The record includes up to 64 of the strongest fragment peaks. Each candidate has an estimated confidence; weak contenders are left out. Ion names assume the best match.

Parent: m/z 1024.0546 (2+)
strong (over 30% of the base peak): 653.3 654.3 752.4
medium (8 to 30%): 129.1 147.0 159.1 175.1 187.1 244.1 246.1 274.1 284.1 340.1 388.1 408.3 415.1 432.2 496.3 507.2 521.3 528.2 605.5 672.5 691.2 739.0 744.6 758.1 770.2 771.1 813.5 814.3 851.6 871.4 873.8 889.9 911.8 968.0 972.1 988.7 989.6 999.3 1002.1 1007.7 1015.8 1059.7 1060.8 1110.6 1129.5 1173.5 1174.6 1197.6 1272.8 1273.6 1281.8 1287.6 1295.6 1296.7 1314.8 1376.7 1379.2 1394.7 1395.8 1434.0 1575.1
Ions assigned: 147.0 [y1], 246.1 [y2], 653.3 [y7], 752.4 [y8], 851.6 [y9], 1059.7 [y11], 1173.5 [y12], 1272.8 [y13], 1295.6 [b12], 1394.7 [b13], 129.1 [y1-H2O], 1376.7 [b13-H2O], 988.7 [y10 or b9], 159.1 [Imm-W], 654.3 [y7 M+1], 1060.8 [y11 M+1], 1273.6 [y13 M+1], 1296.7 [b12 M+1]
Sequences that fit:
1. ISSWSDVVNAHVVPGPGVVK, probability 99%
Modified residues: none
Monoisotopic mass: 2046.0898 Da
Error: +2.4 ppm
Intensity explained: 41%
Bonds covered: 8 of 19
Protein: Uridine 5'-monophosphate synthase (umps.L, Q640C3)
Location: 321-340
Organism: Xenopus laevis
Measured neutral mass: 2046.095 Da
Order taken from the database: I1-V7, A10-H11, P14-V18

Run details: The sample was sourced from Xenopus laevis. The sample: material: egg extract; extract: biotinylated H3.3 N-terminal tail peptide pull-down, streptavidin beads. Peptides were produced with trypsin as the protease. Fragmentation: HCD; instrument: Orbitrap Fusion. Fragments were measured at unit resolution, so match them within 0.5 m/z.